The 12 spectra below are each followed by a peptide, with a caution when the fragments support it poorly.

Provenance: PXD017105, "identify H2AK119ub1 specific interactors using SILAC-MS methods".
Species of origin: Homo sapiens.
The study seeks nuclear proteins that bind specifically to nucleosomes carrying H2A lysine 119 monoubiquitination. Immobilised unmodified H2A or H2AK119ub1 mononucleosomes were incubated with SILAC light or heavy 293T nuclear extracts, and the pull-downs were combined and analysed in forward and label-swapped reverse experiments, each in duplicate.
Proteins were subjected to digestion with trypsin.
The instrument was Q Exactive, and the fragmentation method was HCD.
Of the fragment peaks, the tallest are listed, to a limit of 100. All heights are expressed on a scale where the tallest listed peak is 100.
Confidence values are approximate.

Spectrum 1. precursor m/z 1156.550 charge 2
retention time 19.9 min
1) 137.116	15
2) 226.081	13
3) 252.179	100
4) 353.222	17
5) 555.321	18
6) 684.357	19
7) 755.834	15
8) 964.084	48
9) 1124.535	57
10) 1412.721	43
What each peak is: 137.116 y1-H2O; 252.179 y2; 353.222 y3; 555.321 y5; 684.357 y6; 1124.535 parent-CH4SO(2+); 1412.721 y14
Peptide call: NASM(ox)NTQHGTATEVAVETTTPK(+8) (uncertain, 60%); something else (uncertain, 40%)

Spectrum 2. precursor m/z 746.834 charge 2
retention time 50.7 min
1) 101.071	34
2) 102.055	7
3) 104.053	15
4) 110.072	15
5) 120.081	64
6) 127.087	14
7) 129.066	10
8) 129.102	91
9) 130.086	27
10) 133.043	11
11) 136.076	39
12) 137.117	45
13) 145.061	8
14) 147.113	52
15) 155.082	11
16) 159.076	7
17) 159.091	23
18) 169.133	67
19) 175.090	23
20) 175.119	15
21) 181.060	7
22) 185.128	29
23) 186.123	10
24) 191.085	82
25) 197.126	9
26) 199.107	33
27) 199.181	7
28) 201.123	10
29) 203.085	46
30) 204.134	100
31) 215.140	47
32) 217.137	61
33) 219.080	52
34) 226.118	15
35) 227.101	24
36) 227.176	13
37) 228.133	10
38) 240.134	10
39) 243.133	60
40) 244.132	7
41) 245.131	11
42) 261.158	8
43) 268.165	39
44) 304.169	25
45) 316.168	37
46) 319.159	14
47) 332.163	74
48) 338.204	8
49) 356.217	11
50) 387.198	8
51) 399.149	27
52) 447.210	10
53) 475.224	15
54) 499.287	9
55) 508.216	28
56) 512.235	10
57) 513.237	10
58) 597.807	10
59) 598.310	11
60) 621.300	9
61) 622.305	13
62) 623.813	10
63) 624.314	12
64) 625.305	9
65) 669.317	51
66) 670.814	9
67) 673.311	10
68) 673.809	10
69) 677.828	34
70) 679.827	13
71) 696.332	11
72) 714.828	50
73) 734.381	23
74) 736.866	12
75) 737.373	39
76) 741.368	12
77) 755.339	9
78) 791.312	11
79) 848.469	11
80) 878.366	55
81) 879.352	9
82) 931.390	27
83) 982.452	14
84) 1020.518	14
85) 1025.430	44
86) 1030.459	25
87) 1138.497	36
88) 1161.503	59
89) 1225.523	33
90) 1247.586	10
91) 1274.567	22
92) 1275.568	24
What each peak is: 101.071 Imm-Q; 104.053 Imm-M; 120.081 Imm-F; 129.102 y1-H2O; 130.086 y1-NH3; 147.113 y1; 155.082 b2-CH4SO; 186.123 y2-H2O; 191.085 a2; 204.134 y2; 219.080 b2; 268.165 b3-CH4SO; 304.169 a3; 316.168 AIM internal; 332.163 b3; 673.311 y12(2+); 673.809 y12(2+)+i; 931.390 y8; 1030.459 y9; 1161.503 y10; 1274.567 y11; 1275.568 y11+i
Peptide call: M(ox)AIMVQSPMFDGK with a sodium ion in place of a proton (+21.982 Da); the site is not settled (probable, 90%)

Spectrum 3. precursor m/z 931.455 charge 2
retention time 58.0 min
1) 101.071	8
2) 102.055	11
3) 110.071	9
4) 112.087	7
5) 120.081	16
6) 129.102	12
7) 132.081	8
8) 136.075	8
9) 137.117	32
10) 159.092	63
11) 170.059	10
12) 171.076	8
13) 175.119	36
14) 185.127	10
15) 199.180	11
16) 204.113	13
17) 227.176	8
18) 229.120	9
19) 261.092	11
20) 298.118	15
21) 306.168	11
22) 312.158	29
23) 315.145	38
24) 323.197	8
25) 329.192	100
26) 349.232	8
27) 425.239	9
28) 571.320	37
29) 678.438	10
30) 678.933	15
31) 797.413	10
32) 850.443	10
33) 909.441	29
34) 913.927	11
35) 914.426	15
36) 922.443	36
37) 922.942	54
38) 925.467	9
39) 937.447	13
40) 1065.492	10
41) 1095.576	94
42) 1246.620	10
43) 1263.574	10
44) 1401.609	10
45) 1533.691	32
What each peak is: 101.071 Imm-Q; 102.055 Imm-E; 112.087 Imm-R-NH3; 159.092 Imm-W; 175.119 y1; 298.118 b2-NH3; 315.145 b2; 329.192 y3; 571.320 y5; 797.413 y7; 909.441 a8; 922.443 parent-H2O(2+); 922.942 parent-NH3(2+); 925.467 y8; 937.447 b8; 1065.492 b9; 1533.691 b13
Peptide call: WQLSVATEQPELEGPR with a sodium ion in place of a proton (+21.982 Da); the site is not settled (outside chance, 35%); something else (favoured, 65%)

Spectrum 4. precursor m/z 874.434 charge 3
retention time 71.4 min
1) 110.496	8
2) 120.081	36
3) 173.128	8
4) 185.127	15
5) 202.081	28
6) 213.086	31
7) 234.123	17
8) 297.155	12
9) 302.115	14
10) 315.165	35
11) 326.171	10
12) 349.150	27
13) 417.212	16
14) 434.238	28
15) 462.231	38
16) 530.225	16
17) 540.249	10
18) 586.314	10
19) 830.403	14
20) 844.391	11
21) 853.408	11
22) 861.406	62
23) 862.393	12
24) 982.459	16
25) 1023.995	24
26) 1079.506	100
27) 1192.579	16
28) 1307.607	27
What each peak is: 120.081 Imm-F; 173.128 a2; 185.127 y1; 202.081 SN internal; 213.086 PD internal; 297.155 b3-H2O; 302.115 PGM(ox) internal; 315.165 b3; 326.171 LPD internal; 349.150 SNF internal; 434.238 a4; 462.231 b4; 530.225 PGM(ox)ID internal; 540.249 y10(2+); 586.314 y5; 861.406 y16(2+); 982.459 y9; 1023.995 y19(2+); 1079.506 y10; 1192.579 y11; 1307.607 y12
Peptide call: LSNFLPDLPGM(ox)IDLPGSHDNSSLR(+10) (uncertain, 55%); LSNFLPDLP(ox)GMIDLPGSHDNSSLR(+10) (outside chance, 30%)
The site of the modification is ambiguous.

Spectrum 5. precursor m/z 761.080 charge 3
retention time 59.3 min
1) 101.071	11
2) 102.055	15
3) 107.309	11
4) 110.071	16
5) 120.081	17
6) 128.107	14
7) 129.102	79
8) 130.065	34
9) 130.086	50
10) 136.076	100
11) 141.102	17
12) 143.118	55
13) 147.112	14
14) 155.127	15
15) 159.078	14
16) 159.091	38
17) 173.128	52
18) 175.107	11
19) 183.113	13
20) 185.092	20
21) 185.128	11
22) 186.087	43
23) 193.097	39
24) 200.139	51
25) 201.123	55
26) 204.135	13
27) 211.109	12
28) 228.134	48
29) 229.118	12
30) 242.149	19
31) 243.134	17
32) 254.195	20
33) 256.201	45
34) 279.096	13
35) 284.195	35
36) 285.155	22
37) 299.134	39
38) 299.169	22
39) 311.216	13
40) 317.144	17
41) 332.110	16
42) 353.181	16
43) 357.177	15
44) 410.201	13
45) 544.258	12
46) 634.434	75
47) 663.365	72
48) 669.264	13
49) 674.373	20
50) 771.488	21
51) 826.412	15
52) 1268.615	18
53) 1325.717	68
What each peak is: 101.071 Imm-Q; 102.055 Imm-E; 110.071 Imm-H; 155.127 y1; 175.107 a2; 185.092 b2-H2O; 254.195 y2; 284.195 LLG internal; 285.155 QGV internal; 299.134 b3-H2O; 299.169 LQG internal; 311.216 y3; 317.144 b3; 357.177 NIE internal; 634.434 y6; 663.365 y12(2+); 771.488 y7; 1325.717 y12
Peptide call: TTNIELQGVPNDEVHPLLGVK(+8) (probable, 90%)

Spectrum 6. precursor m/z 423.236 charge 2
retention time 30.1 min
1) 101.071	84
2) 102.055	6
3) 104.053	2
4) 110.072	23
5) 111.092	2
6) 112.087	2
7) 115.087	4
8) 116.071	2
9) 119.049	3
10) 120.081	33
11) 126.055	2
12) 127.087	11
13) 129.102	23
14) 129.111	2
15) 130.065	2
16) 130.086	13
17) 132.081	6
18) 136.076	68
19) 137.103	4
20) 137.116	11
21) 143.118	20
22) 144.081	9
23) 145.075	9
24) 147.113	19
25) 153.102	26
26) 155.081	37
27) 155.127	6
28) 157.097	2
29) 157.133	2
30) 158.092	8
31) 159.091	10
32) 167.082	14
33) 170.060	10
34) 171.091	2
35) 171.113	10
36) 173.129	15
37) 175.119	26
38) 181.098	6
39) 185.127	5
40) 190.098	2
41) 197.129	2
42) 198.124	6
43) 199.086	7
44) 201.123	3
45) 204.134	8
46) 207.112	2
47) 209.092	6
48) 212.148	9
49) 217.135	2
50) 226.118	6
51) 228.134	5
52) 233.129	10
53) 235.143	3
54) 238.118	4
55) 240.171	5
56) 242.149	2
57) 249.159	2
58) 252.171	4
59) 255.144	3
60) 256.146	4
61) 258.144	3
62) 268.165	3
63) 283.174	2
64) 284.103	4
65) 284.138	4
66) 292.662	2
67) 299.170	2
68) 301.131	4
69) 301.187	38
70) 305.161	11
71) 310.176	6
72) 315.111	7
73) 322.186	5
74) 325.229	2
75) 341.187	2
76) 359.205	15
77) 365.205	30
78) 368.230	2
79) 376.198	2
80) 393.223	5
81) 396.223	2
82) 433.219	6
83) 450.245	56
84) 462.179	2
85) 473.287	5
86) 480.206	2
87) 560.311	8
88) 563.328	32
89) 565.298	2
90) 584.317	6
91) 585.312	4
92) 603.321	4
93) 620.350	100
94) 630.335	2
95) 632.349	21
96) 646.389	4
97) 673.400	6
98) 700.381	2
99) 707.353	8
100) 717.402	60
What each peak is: 101.071 a1; 112.087 Imm-R-NH3; 120.081 Imm-F; 127.087 PG-CO internal; 143.118 GL-CO internal; 155.081 PG internal; 158.092 y1-NH3; 171.113 GL internal; 175.119 y1; 198.124 a2; 226.118 b2; 228.134 GLG internal; 242.149 LGA internal; 255.144 a3; 268.165 PGL internal; 299.170 GLGA internal; 305.161 y2-NH3; 322.186 y2; 359.205 y7(2+); 368.230 a4; 376.198 y3-NH3; 393.223 y3; 396.223 b4; 433.219 y4-NH3; 450.245 y4; 563.328 y5; 603.321 y6-NH3; 620.350 y6; 700.381 y7-NH3; 717.402 y7
Peptide call: (cam)-APGLGAFR (probable, 85%); something else (outside chance, 15%)

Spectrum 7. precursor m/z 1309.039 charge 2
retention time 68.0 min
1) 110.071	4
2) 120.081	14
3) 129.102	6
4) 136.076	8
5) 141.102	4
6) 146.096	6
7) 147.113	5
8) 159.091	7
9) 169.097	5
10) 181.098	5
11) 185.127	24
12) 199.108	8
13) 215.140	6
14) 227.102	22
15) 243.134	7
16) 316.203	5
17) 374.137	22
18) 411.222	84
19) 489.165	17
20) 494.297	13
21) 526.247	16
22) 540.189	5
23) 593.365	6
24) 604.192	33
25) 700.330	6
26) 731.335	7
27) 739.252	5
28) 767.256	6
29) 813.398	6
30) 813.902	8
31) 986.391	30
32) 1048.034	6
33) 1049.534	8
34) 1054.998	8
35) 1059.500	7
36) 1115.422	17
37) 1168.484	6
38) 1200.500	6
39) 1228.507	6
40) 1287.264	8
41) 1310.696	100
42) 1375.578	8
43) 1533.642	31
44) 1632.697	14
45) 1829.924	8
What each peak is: 120.081 Imm-F; 136.076 Imm-Y; 185.127 y1; 374.137 PEM(ox) internal; 411.222 y3; 489.165 PEM(ox)D internal; 526.247 y4; 604.192 PEM(ox)DD internal; 767.256 PEM(ox)DDY internal; 986.391 y8; 1115.422 y9; 1228.507 y10; 1375.578 y11; 1533.642 y13; 1632.697 y14
Peptide call: FAPEM(ox)DDYVGTFLEGC(cam)QDDPER(+10) (probable, 85%); something else (outside chance, 15%)

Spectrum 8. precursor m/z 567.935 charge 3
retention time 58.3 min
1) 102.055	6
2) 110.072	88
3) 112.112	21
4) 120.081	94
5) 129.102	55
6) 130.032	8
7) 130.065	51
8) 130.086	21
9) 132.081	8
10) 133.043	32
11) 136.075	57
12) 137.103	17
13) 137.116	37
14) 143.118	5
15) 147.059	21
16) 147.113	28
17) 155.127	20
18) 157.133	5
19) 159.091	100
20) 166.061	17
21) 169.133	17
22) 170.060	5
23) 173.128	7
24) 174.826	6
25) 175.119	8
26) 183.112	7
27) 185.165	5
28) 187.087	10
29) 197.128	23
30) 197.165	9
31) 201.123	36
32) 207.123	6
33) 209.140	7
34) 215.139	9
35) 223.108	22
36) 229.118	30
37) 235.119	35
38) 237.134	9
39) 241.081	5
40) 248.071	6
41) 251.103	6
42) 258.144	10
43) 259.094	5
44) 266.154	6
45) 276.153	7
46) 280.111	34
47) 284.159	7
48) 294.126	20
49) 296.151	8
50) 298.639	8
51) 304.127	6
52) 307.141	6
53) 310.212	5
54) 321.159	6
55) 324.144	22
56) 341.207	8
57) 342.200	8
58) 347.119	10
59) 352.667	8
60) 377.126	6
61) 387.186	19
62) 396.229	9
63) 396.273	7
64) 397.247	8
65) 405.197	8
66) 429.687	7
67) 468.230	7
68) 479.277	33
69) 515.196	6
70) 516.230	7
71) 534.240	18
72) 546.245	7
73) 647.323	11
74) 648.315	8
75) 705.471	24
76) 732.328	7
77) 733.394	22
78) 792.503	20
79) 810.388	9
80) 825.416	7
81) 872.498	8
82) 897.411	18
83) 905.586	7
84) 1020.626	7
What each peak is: 102.055 Imm-E; 129.102 y1-H2O; 130.086 y1-NH3; 133.043 Imm-C(cam); 136.075 Imm-Y; 147.113 y1; 159.091 Imm-W; 183.112 b2-NH3; 258.144 y2-H2O; 276.153 y2; 387.186 y3-H2O; 405.197 y3; 516.230 y4-H2O; 534.240 y4; 546.245 b4; 647.323 y5; 732.328 b5; 810.388 y6; 897.411 y7
Peptide call: KAWC(cam)WASYLEEEK via the M+2 peak (secure, 99%)

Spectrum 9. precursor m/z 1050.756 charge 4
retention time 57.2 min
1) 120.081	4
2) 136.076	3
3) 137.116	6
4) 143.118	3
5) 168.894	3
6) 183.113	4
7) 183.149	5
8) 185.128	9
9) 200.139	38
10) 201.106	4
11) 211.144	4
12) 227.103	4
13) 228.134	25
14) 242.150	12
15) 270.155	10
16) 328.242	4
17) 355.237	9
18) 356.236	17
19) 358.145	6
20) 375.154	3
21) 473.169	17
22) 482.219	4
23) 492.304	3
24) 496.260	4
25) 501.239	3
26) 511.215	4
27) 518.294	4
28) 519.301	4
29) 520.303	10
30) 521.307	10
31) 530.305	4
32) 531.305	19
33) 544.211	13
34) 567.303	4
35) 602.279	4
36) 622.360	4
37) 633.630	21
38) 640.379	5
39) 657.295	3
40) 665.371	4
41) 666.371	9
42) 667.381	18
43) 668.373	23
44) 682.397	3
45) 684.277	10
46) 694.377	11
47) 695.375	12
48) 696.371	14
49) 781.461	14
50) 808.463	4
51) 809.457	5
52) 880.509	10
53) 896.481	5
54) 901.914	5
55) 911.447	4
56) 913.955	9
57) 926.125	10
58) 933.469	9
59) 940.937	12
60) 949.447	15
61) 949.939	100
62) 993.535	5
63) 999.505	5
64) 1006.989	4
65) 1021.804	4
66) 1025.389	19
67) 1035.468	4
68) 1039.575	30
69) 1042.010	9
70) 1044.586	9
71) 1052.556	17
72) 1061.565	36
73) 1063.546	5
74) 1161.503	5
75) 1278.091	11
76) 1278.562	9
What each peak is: 185.128 y1; 200.139 a2; 228.134 b2; 358.145 PME internal; 375.154 SGET internal; 473.169 PMED internal; 482.219 y3; 501.239 b5; 544.211 PMEDA internal; 602.279 b6; 633.630 y17(3+); 657.295 PMEDAL internal; 684.277 y5; 940.937 y17-H2O(2+); 949.939 y17(2+); 1025.389 y8; 1042.010 y19(2+); 1161.503 y9; 1278.091 y23(2+)
Peptide call: NISGETPEGIK(+8)AEPLTPMEDALPPSLSGQAK(+8)PEDSDC(cam)HR(+10) (probable, 90%)

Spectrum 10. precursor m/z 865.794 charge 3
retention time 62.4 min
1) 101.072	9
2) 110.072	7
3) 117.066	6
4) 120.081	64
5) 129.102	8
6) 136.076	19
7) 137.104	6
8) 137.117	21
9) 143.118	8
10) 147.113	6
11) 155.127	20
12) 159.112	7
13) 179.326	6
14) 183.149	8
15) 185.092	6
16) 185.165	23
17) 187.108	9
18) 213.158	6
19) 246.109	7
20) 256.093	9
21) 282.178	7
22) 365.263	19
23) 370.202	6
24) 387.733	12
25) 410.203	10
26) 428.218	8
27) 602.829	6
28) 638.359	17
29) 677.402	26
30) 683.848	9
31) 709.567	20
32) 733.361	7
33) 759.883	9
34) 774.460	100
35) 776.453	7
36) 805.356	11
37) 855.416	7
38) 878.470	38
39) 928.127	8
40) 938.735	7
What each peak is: 110.072 Imm-H; 120.081 Imm-F; 137.117 y1-H2O; 155.127 y1; 159.112 a2; 187.108 b2; 365.263 y3; 387.733 y7(2+); 410.203 PPNT internal; 677.402 y6; 774.460 y7
Peptide call: VSFGGHLR(+10)PELFDENLPPNTPLK(+8) (uncertain, 60%); something else (uncertain, 40%)

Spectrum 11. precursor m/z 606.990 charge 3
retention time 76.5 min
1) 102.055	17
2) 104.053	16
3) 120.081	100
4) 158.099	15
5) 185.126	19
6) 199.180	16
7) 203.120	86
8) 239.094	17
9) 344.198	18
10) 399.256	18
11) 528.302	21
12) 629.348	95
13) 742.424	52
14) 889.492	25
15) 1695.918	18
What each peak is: 102.055 Imm-E; 104.053 Imm-M; 120.081 Imm-F; 185.126 y1; 203.120 a2; 344.198 b3; 399.256 y3; 528.302 y4; 629.348 y5; 742.424 y6; 889.492 y7
Peptide call: MVLLESEQFLTELTR(+10) (secure, 99%)

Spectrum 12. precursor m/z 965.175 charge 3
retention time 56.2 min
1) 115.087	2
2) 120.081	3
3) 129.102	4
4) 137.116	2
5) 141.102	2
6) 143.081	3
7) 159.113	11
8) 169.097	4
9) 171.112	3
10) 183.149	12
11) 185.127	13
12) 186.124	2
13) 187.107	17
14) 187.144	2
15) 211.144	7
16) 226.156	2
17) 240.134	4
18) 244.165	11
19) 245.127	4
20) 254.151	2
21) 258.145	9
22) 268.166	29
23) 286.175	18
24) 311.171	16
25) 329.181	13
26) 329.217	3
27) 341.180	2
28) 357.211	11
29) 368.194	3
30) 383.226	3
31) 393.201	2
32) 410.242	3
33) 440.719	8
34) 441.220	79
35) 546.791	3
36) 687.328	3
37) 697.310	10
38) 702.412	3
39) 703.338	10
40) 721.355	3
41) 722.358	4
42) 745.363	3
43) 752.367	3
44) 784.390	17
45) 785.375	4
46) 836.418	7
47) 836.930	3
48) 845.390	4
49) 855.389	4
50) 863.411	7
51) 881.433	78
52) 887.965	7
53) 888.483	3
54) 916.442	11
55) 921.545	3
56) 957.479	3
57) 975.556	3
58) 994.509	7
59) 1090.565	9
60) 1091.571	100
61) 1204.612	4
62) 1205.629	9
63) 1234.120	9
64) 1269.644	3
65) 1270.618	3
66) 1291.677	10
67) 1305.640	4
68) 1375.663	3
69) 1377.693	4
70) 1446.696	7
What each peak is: 115.087 AA-CO internal; 143.081 AA internal; 159.113 a2; 169.097 b2-H2O; 171.112 VA internal; 183.149 LP-CO internal; 185.127 y1; 187.107 b2; 211.144 LP internal; 240.134 SVA-H2O internal; 258.145 SVA internal; 268.166 b3-H2O; 286.175 b3; 329.181 SVAA internal; 329.217 a4; 357.211 b4; 410.242 b5-H2O; 441.220 y8(2+); 687.328 y6; 745.363 b15(2+); 836.418 b17-H2O(2+); 881.433 y8; 994.509 y9; 1091.571 y10; 1291.677 y12
Peptide call: VSVAAGSEEDHK(+8)LGTLSLPLPPAQTSDR(+10) (probable, 90%)